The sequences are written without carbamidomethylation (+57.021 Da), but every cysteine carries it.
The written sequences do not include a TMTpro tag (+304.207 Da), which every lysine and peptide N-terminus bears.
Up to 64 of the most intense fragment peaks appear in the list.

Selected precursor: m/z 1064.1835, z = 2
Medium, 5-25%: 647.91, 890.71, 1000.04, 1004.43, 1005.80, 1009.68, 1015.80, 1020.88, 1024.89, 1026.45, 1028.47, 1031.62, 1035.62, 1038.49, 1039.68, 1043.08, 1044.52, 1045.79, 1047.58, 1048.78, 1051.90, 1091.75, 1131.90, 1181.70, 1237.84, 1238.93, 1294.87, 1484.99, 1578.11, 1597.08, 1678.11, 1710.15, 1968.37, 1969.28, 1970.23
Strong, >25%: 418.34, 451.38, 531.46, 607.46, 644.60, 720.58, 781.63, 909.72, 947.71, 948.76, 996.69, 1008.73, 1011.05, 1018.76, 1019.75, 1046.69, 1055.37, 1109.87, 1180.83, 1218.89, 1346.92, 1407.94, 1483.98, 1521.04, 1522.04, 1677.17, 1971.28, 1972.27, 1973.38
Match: LLIHQSLAGGIIGVK [99%]
Elemental formula: C86[13C]14H173N21[15N]4O24; Precursor mass error: +4.1 ppm; Protein match: Heterogeneous nuclear ribonucleoprotein K (HNRNPK, P61978); Position in protein: 149-163
Assigned peaks: [(418.34, "b1+"), (451.38, "y1+"), (531.46, "b2+"), (607.46, "y3+"), (644.60, "b3+"), (720.58, "y4+"), (781.63, "b4+"), (890.71, "y6+"), (909.72, "b5+"), (947.71, "y7+"), (948.76, "y7+ 13C"), (996.69, "b6+"), (1018.76, "y8+"), (1019.75, "y8+ 13C"), (1055.37, "precursor-H2O++"), (1091.75, "b7-H2O+"), (1109.87, "b7+"), (1131.90, "y9+"), (1180.83, "b8+"), (1181.70, "b8+ 13C"), (1218.89, "y10+"), (1237.84, "b9+"), (1238.93, "b9+ 13C"), (1294.87, "b10+"), (1346.92, "y11+"), (1407.94, "b11+"), (1483.98, "y12+"), (1484.99, "y12+ 13C"), (1521.04, "b12+"), (1522.04, "b12+ 13C"), (1578.11, "b13+"), (1597.08, "y13+"), (1677.17, "b14+"), (1678.11, "b14+ 13C"), (1710.15, "y14+")]

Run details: In terms of species, the sample is from Homo sapiens. The sample: strain: HEK293A; material: cells; extract: streptavidin pulldown of biotinylated proteins; multiplexed conditions: Galphaq(Q209L)-TurboID, Galphaq(wild type)-TurboID, TurboID-CaaX control. Proteolytic enzyme: trypsin. For these measurements the instrument was Orbitrap Fusion and fragmentation was done by CID. Fragment masses are of low resolution, good to about 0.5 m/z.